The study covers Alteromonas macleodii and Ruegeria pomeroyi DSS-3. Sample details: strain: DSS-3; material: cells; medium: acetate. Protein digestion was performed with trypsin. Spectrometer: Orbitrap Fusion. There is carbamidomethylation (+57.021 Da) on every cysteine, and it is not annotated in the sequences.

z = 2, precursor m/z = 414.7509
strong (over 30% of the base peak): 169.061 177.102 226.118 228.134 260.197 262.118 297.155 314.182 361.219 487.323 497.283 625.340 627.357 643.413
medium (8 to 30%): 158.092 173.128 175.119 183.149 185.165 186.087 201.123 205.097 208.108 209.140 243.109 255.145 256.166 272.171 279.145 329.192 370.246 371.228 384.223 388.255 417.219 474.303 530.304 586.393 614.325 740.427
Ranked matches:
1) ANGVVQIK, probability 99%
Modified residues: none
Molecular formula: C36H65N11O11
Explained intensity: 35%
Backbone bonds with an ion: 5 of 7
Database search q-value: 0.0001
Protein: Histidine--tRNA ligase (hisS, Q5LVN3)
Protein positions: 444-451
Neutral mass: 827.487 Da
Order not fixed by the main ion series: A1-N2, I7-K8
Fragment matches: 487.323 y_4+, 643.413 y_6+, 260.197 y_2+, 169.061 b_2-NH3+, 186.087 b_2+, 371.228 y_3-NH3+, 388.255 y_3+, 370.246 y_3-H2O+, 243.109 b_3+, 158.092 a_2+, 384.223 internal GVVQ, 256.166 internal GVV, 586.393 y_5+, 740.427 y_7-NH3+